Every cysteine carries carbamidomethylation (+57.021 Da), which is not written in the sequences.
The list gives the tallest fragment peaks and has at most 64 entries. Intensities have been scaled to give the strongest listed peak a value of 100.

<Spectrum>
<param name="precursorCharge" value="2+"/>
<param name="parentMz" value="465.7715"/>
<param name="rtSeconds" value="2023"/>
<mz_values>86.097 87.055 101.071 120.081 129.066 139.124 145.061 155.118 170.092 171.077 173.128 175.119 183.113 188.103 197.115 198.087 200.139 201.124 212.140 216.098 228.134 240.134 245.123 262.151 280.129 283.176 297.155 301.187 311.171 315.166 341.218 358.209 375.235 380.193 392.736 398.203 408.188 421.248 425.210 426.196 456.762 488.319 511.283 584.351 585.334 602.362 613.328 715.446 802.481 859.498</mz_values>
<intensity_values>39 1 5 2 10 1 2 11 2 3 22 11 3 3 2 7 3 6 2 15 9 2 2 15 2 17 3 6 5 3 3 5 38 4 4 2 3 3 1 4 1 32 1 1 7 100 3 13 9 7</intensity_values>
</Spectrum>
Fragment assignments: y1 (175.119), y2 (262.151), y3 (375.235), y4 (488.319), y5 (602.362), y6 (715.446), y7 (802.481), y8 (859.498), b2 (129.066), b3 (216.098), y2-NH3 (245.123), y3-NH3 (358.209), y5-H2O (584.351), y5-NH3 (585.334), y7-H2O²⁺ (392.736), y8-H2O²⁺ (421.248), b3-H2O (198.087), b4-H2O (311.171), b5-H2O (425.210), b5-NH3 (426.196), a2 (101.071), a3 (188.103), prec-H2O²⁺ (456.762), int(GS) (145.061), int(SI-CO) (173.128), int(SI-H2O) (183.113), int(IN-CO) (200.139), int(SI) (201.124), int(IN) (228.134), int(SIN-H2O) (297.155), int(SIN) (315.166), int(INI) (341.218), immonium L/I (86.097), immonium N (87.055)
Sequence: AGSINILSR
Posterior probability: 99%
Mods: none
Theoretical neutral mass: 929.5294 Da
Mass error: -1.1 ppm
Explained intensity: 87%
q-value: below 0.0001

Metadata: The sample was sourced from Sordaria macrospora. Experimental condition: strain: R19027 (wild type); genotype: wild type; genome: PRJNA391581; material: mycelium; time: 7 days; medium: BMM liquid medium; method: trypsin digestion, pH 8. Enzyme: trypsin.